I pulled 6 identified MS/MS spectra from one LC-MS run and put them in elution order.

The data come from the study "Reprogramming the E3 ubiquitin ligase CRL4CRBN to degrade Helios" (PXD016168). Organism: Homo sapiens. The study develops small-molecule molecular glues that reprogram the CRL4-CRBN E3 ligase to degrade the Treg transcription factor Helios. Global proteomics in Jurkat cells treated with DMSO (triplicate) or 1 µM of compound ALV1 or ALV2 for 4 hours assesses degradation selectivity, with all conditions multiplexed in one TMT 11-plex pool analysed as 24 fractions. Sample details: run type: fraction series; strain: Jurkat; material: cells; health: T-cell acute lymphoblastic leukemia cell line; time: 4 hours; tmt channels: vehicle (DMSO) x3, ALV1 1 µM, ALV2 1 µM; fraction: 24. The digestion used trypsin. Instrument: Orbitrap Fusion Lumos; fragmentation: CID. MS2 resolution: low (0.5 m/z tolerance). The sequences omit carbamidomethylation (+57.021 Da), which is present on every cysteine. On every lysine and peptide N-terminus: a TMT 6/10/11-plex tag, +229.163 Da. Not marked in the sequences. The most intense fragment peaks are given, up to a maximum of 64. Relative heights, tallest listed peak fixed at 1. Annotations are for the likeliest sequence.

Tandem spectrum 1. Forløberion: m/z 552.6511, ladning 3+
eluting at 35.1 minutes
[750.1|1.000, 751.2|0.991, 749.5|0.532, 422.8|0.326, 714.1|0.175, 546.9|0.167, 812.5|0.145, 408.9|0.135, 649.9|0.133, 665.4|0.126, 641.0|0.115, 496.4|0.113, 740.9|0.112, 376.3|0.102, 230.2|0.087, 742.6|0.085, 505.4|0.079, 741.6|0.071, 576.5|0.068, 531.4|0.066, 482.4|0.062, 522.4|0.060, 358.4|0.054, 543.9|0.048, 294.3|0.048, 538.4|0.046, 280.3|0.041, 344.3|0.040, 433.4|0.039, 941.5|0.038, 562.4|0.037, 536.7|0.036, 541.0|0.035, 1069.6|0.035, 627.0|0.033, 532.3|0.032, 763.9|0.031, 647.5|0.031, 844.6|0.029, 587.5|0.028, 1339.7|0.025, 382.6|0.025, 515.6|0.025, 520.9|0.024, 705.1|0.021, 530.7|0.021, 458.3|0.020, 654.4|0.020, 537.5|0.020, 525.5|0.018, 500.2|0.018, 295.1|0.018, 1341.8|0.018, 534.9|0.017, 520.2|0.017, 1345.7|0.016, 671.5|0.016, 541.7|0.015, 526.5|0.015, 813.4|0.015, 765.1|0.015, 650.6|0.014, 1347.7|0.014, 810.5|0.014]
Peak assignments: y1 +K (376.3), y2 +E (505.4), y3 +C (665.4), y4 +F (812.5), y5 +E (941.5), y6 +Q (1069.6), b1 +K (587.5), b1++ (294.3), b3 +QE (844.6), b3++ (422.8), b4++ +F (496.4), b5++ +C (576.5), b6++ +E (641.0), y3-H2O (647.5), p-H2O+++ (546.9), y4 iso1 (813.4)
Candidate: KQEFCEK (prob. 0.99)

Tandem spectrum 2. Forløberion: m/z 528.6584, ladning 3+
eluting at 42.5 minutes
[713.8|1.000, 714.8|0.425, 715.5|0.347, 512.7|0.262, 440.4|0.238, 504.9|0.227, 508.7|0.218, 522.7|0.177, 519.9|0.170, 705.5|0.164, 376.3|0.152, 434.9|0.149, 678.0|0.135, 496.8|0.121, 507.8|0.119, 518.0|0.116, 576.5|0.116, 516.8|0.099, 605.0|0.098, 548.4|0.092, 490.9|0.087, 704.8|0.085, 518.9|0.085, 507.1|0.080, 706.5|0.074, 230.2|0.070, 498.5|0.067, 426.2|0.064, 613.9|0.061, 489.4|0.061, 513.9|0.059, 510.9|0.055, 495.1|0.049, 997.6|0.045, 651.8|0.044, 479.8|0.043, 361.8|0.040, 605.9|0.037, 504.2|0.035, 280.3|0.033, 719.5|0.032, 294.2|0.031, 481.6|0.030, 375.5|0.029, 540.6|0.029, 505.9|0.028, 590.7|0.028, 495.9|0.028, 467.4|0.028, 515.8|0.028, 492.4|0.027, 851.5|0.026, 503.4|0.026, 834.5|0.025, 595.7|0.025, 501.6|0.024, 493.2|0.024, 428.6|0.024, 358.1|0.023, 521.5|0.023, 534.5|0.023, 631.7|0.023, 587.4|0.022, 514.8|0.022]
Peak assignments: y1 +K (376.3), y2 +L (489.4), y3 +S (576.5), y4 +E (705.5), y5 +E (834.5), y6 +Y (997.6), b1 +K (587.4), b3++ +YE (440.4), b4++ +E (504.9), b5++ +S (548.4), b6++ +L (605.0), a3 (851.5), p-H2O+++ (522.7), y4 iso1 (706.5)
Candidate: KYEESLK (prob. 0.98)

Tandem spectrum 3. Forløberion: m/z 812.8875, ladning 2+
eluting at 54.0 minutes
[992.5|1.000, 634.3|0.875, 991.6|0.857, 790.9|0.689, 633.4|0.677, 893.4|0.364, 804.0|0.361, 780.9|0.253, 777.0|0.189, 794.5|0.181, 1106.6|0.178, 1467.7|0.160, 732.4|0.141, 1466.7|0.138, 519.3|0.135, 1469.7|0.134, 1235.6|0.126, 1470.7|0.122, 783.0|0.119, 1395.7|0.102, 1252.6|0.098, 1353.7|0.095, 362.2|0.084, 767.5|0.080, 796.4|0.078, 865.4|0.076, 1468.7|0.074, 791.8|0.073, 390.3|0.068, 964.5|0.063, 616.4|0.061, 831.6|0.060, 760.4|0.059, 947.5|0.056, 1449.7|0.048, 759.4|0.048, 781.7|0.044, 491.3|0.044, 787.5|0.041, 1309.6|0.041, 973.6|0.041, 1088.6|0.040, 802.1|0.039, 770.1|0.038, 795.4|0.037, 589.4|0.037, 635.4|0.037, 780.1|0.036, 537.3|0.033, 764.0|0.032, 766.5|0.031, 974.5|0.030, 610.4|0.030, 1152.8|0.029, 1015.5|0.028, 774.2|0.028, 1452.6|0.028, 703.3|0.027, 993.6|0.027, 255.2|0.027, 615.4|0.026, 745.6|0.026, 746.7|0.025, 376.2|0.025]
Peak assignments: y5 (633.4), y6 +V (732.4), y7 +V (831.6), y8 +C (991.6), y9 +D (1106.6), y10 +E (1235.6), b1 +C (390.3), b2 +E (519.3), b3 +D (634.3), b4 +C (794.5), b5 +V (893.4), b6 +V (992.5), b8 +PY (1252.6), b9 +T (1353.7), y2-NH3 (255.2), y5-H2O (615.4), y8-H2O (973.6), y9-H2O (1088.6), a1 (362.2), a2 (491.3), a4 (766.5), a5 (865.4), a6 (964.5), p-H2O++ (804.0), b3 iso1 (635.4), b4 iso1 (795.4), b6 iso1 (993.6)
Candidate: CEDCVVPYTPR (prob. 0.99)

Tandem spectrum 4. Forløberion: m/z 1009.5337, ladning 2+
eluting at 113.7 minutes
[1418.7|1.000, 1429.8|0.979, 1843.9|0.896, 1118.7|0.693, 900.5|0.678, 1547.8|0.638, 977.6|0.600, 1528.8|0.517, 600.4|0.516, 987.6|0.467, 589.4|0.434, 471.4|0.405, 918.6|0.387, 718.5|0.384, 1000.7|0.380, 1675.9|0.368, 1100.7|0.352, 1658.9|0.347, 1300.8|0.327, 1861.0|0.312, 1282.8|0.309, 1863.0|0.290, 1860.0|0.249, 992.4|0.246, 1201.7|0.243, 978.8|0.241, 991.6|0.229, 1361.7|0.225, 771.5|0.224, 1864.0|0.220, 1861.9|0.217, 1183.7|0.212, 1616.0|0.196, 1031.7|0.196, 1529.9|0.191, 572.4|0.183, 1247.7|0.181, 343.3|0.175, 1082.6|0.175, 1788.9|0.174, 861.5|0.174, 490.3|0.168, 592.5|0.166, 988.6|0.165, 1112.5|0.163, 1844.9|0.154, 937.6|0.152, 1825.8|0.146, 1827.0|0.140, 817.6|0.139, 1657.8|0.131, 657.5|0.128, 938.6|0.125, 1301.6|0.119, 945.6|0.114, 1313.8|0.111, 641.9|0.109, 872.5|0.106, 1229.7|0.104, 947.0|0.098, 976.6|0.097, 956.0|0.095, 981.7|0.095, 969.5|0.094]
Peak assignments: y4 (490.3), y5 +V (589.4), y6 +E (718.5), y7 +V (817.6), y8 +T (918.6), y9 +L (1031.7), y10 +S (1118.7), y11 +E (1247.7), y12 +N (1361.7), y13 +G (1418.7), y14 +E (1547.8), y15 +Q (1675.9), b1 +L (343.3), b2 +Q (471.4), b3 +E (600.4), b4 +G (657.5), b5 +N (771.5), b6 +E (900.5), b7 +S (987.6), b8 +L (1100.7), b9 +T (1201.7), b10 +V (1300.8), b11 +E (1429.8), b12 +V (1528.8), b13 +S (1616.0), b15 +ID (1843.9), y11-H2O (1229.7), y15-H2O (1657.8), y15-NH3 (1658.9), b7-H2O (969.5), b8-H2O (1082.6), b9-H2O (1183.7), b10-H2O (1282.8), a3 (572.4), a6 (872.5), p-H2O++ (1000.7), b7 iso1 (988.6), b10 iso1 (1301.6), b12 iso1 (1529.9), b15 iso1 (1844.9)
Candidate: LQEGNESLTVEVSIDR (prob. 0.99)

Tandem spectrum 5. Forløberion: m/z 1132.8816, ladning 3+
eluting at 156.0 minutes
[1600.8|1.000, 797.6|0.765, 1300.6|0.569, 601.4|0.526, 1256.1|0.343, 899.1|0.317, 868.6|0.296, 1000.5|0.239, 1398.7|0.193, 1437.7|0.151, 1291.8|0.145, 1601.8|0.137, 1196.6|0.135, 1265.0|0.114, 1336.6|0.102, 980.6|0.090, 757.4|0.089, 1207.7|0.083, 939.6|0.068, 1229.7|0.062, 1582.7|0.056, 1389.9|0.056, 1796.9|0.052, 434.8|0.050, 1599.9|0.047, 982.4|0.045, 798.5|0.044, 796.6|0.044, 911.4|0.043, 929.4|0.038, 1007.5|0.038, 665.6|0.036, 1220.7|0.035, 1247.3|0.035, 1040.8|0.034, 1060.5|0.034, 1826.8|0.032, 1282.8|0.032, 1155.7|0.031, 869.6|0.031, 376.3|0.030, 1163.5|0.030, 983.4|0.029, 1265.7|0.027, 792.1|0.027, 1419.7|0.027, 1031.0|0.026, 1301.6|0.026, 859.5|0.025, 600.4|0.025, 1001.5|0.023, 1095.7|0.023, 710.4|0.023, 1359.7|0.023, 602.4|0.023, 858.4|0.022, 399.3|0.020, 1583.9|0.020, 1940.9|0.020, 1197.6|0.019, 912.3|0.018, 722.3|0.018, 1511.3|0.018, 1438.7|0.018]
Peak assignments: y1 +K (376.3), y3 +PQ (601.4), y5 +PV (797.6), y5++ (399.3), y6 +A (868.6), y6++ (434.8), y7 +A (939.6), y8 +T (1040.8), y9 +D (1155.7), y14 (1796.9), y14++ (899.1), y15++ +Y (980.6), y16++ +T (1031.0), y17++ +E (1095.7), b7 (859.5), b9 +SN (1060.5), b10 +F (1207.7), b11 +E (1336.6), b12 +T (1437.7), b13 +Y (1600.8), b15 +PE (1826.8), b16 +N (1940.9), b20++ (1229.7), b21++ +A (1265.0), b22++ +A (1300.6), b24++ +PV (1398.7), b12-H2O (1419.7), b13-H2O (1582.7), b13-H2O++ (792.1), b20-H2O++ (1220.7), b21-H2O++ (1256.1), b22-H2O++ (1291.8), y3 iso1 (602.4), y5 iso1 (798.5), y6 iso1 (869.6), b12 iso1 (1438.7), b13-H2O iso1 (1583.9), b13 iso1 (1601.8)
Candidate: IAGDGDTSNFETYPENDWDTAAPVPQK (prob. 0.99)

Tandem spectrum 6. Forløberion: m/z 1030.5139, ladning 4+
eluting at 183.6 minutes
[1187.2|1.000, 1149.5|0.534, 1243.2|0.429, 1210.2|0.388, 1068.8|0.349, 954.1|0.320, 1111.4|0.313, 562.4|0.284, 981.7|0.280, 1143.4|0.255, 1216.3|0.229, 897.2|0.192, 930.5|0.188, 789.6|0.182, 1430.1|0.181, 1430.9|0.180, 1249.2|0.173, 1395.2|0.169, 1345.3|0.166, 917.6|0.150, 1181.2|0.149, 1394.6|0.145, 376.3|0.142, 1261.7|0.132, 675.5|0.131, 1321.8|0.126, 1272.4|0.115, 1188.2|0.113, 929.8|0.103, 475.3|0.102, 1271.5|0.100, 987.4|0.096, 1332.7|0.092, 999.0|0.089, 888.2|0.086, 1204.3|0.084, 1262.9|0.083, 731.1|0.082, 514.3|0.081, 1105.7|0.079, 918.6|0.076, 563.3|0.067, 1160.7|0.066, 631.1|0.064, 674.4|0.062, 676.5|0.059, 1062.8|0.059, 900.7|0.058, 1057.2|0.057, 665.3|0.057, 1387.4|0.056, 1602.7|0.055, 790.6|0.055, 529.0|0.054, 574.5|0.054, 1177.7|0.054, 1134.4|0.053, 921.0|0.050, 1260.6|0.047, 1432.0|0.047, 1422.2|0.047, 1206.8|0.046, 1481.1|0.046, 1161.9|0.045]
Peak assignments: y1 +K (376.3), y2 +V (475.3), y3 +S (562.4), y4 +L (675.5), y5 +N (789.6), y6 +Q (917.6), y8 +QD (1160.7), y9 +T (1261.7), y10 +A (1332.7), y16++ (1057.2), y23+++ (954.1), b3 +NAV (514.3), b10 (1260.6), b11++ +S (674.4), b22+++ (897.2), b23++ +V (1394.6), b23+++ (929.8), b25+++ +AT (987.4), y20++ or b21++ (1271.5), b24++ or y23++ (1430.1), y3 iso1 (563.3), y4 iso1 (676.5), y5 iso1 (790.6), y6 iso1 (918.6), y8 iso1 (1161.9)
Candidate: NAVSGSECLLSMVEEGNPHHYFVATQDQNLSVK (prob. 0.90)